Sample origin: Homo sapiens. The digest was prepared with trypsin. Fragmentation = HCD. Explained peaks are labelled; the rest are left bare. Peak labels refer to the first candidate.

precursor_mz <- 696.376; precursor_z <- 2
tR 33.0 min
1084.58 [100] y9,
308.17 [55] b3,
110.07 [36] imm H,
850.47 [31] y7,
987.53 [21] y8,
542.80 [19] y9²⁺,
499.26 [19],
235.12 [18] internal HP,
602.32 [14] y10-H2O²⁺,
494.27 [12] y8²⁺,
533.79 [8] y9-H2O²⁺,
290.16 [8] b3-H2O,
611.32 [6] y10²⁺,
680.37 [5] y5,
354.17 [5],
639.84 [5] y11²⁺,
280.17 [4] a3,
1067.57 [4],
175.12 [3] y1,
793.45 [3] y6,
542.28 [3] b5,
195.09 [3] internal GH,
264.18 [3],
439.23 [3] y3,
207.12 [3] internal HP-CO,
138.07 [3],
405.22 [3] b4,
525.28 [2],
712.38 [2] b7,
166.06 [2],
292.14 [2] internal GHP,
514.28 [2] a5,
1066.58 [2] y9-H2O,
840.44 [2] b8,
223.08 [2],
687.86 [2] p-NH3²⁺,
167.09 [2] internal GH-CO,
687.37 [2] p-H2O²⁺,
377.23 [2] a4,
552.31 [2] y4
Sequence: IGHPHGLQITYR (prob. 99%)
PTMs: none
Chemical formula: C63H98N20O16
Theoretical neutral mass: 1390.7470 Da
Intensity explained: 91%
Bonds covered: 10 of 11
Source protein: Arf-GAP with dual PH domain-containing protein 2 (ADAP2, Q9NPF8)
Position in protein: 192-203
Organism: Homo sapiens
Measured neutral mass: 1390.737 Da